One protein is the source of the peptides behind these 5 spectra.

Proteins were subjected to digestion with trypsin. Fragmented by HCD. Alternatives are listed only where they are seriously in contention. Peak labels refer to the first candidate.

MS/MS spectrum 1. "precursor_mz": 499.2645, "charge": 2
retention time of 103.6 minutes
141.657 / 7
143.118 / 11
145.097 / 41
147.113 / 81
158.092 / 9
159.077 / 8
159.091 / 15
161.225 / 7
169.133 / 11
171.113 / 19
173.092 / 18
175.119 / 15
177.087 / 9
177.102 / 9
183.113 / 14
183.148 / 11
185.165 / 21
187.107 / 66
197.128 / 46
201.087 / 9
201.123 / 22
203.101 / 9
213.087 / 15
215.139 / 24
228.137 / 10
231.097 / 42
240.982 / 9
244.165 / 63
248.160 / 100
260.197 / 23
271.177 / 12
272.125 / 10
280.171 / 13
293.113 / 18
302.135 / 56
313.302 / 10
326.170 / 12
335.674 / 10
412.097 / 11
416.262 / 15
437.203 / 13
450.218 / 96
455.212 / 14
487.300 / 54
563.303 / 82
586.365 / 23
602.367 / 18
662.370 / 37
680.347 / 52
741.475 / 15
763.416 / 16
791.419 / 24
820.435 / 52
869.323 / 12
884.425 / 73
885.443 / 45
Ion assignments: y1 = 147.113, y7-64 = 820.435, y5 = 680.347, y2 = 260.197, b2 = 171.113, y6-64 = 763.416, a2 = 143.118
Suggested sequence: LGFC(cam)M(ox)LLK
ID confidence: near certain

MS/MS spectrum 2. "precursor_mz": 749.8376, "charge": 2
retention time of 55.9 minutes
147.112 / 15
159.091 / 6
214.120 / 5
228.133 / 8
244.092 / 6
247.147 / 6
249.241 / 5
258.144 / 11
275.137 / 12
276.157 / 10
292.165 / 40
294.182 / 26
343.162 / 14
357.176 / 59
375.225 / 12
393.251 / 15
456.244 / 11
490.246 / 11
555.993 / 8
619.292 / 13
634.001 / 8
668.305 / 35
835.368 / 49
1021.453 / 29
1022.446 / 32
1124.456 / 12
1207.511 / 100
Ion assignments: y10 = 1207.511, y7 = 835.368, b2 = 292.165, y11^2 = 668.305, y8 = 1021.453, y1 = 147.112, y5 = 619.292, b2-17 = 275.137, b9 = 1124.456, y3 = 375.225, y4 = 490.246, y2-18 = 258.144, y2 = 276.157, imm W = 159.091
Suggested sequence: YKGEWSEEDVEK
ID confidence: near certain

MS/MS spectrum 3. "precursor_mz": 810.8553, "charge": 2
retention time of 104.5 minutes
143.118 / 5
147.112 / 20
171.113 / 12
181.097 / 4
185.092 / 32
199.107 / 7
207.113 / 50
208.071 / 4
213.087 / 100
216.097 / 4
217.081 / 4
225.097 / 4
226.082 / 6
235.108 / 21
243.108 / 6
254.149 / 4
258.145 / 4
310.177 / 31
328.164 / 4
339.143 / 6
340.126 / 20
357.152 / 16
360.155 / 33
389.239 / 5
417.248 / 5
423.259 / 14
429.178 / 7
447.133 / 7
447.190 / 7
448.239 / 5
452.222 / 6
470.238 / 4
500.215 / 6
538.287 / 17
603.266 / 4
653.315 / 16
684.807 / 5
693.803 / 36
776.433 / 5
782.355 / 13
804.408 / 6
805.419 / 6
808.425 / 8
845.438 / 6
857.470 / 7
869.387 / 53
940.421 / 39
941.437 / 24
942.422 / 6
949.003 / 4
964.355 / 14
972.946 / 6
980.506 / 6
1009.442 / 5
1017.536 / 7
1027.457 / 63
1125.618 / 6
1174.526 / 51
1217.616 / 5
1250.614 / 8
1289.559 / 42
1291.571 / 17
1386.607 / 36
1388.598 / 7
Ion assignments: int PD = 213.087, y9 = 1027.457, y7 = 869.387, y10 = 1174.526, a2 = 207.113, y11 = 1289.559, y8 = 940.421, y12^2 = 693.803, y12 = 1386.607, int PDF = 360.155, int PD-28 = 185.092, y2 = 310.177, b2 = 235.108, y1 = 147.112, y4 = 538.287, y5 = 653.315, y3 = 423.259, y6 = 782.355, b4 = 447.190, b4-18 = 429.178, int SEDD = 447.133, y12-18^2 = 684.807, y9-18 = 1009.442, int SE = 217.081
Suggested sequence: AYPDFSASEDDIYK
ID confidence: near certain

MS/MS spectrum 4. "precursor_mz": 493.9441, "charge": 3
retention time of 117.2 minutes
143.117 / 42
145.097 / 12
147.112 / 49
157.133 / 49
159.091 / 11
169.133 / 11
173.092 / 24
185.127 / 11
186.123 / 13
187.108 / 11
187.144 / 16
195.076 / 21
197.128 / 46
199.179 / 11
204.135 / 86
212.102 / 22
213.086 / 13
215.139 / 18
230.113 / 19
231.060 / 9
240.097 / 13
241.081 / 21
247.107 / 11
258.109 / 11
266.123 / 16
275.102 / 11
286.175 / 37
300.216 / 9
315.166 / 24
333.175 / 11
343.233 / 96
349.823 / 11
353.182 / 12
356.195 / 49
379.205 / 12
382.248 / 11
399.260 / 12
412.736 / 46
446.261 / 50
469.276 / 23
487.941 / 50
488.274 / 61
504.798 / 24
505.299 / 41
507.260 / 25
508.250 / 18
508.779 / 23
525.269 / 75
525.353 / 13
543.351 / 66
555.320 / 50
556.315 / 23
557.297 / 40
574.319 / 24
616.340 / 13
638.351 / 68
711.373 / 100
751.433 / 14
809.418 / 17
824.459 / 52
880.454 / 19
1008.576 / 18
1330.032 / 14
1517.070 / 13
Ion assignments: y6 = 711.373, y2 = 204.135, b5-18 = 525.269, b6-18 = 638.351, prec-17^3 = 488.274, y7 = 824.459, y4 = 446.261, prec-18^3 = 487.941, y10^2 = 555.320, int AI-28 = 157.133, y6^2 = 356.195, y1 = 147.112, int LT-18 = 197.128, y7^2 = 412.736, y5-17 = 557.297, int LTA = 286.175, int TA = 173.092, y3-18 = 315.166, y5 = 574.319, y9^2 = 504.798, y5-18 = 556.315, y8^2 = 469.276, b9-18^2 = 508.779, b2-17 = 241.081, a2 = 230.113, y9 = 1008.576, int LT = 215.139, int HQLE = 508.250, int LT-28 = 187.144, int HQ = 266.123, b7-18 = 751.433, y2-18 = 186.123, b2-18 = 240.097, int LTAI = 399.260, int TA-28 = 145.097, b3-18 = 353.182, y2-17 = 187.108, y3 = 333.175, int AI = 185.127, b2 = 258.109
Suggested sequence: QELTAILHQLEGK
ID confidence: near certain

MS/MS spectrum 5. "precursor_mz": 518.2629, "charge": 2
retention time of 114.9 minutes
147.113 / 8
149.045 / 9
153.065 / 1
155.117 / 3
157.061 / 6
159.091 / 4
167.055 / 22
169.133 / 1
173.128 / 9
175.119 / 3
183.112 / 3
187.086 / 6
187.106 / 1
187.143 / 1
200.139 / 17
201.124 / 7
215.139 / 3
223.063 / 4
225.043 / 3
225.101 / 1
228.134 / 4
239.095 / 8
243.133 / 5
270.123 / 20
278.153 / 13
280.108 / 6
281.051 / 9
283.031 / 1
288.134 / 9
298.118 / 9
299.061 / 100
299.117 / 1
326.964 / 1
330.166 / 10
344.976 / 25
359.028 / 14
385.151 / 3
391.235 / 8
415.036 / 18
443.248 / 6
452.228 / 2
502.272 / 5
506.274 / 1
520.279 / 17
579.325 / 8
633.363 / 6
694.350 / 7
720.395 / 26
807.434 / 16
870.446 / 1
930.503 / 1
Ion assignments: y6 = 720.395, y4 = 520.279, y2 = 278.153, int SIE = 330.166, b2-18 = 298.118, a2 = 288.134, y1 = 147.113, y3 = 391.235, y5 = 633.363, int SIEL = 443.248, y4-18 = 502.272, imm W = 159.091, b3-18 = 385.151
Suggested sequence: EWSIELMK
ID confidence: near certain

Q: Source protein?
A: Arginine--tRNA ligase (argS, Q6MLI2, Bdellovibrio bacteriovorus).

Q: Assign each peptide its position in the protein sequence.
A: AYPDFSASEDDIYK (22-35), QELTAILHQLEGK (220-232), EWSIELMK (245-252), LGFCMLLK (304-311), YKGEWSEEDVEK (412-423).

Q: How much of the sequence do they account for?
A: In residues: 55 of 580, or 9%.